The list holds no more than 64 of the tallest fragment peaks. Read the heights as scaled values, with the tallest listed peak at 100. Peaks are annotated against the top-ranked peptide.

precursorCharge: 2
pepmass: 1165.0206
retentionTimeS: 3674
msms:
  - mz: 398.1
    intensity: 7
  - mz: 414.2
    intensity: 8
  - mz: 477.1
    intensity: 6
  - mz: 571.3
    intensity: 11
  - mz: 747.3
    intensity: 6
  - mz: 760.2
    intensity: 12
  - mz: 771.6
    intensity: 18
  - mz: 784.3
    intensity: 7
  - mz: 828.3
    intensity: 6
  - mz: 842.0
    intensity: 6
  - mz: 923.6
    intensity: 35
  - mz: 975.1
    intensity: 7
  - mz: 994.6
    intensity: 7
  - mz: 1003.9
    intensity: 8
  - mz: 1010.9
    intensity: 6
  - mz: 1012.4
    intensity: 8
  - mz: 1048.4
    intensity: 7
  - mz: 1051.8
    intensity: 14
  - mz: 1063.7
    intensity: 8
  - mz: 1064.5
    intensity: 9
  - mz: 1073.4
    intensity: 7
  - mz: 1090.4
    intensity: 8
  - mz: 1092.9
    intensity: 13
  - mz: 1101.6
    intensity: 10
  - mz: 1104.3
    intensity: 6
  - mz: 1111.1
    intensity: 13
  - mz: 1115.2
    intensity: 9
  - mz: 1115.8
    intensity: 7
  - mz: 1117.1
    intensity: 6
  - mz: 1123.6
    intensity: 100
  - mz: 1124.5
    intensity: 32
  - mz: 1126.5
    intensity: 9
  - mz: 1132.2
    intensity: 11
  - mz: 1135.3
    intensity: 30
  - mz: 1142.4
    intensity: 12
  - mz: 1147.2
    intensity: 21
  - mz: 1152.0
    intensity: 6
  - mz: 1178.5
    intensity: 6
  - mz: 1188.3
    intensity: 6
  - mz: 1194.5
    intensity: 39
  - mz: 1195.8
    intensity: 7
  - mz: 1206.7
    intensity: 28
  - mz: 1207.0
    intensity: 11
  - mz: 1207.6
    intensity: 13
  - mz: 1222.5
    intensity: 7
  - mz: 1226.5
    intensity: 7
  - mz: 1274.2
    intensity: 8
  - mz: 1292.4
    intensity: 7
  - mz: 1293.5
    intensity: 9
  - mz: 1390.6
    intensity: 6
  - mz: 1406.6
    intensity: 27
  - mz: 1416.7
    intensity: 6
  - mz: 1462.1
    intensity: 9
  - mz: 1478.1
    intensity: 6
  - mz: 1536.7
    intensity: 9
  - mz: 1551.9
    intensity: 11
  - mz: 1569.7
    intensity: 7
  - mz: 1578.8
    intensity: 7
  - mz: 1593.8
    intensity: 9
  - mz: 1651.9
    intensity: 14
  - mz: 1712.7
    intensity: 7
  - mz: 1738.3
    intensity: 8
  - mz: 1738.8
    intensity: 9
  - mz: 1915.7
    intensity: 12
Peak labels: 414.2 = y4; 1123.6 = y11; 1194.5 = y12; 1651.9 = y17; 1738.8 = y18; 1064.5 = b11; 1135.3 = b12; 1206.7 = b13; 1390.6 = b15; 1915.7 = b20; 1536.7 = y16-H2O; 828.3 = b9-H2O; 1188.3 = b13-H2O; 747.3 = a8; 1178.5 = a13; 1124.5 = y11 isotope
Match: SDVSDSSPAM[Oxidation]AAAPSPPPSM[Oxidation]PAAR (confidence 90%)
Mods: oxidation on M10 and oxidation on M20; Elemental formula: C95H153N27O37S2; Calculated monoisotopic mass: 2328.0362 Da; Bonds covered: 7 of 23; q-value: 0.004; Protein: AP-1 complex subunit gamma (AB1Y20_000295, A0AB34K4Y2); Residues: 603-626; Species: Prymnesium parvum; Residues the ladder does not order: S1-S6, P8-A11, P14-S15, P16-M20, P21-R24

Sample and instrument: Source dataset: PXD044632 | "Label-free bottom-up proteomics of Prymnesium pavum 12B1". The sample under study is from Prymnesium parvum. Sample details: strain: 12B1; material: lyophilized cell pellet; extract: tryptic peptides (urea/SDS lysate). Digestion enzyme: trypsin. Which instrument and fragmentation? Orbitrap Fusion and CID. The fragment scans are low resolution (about ±0.5 m/z).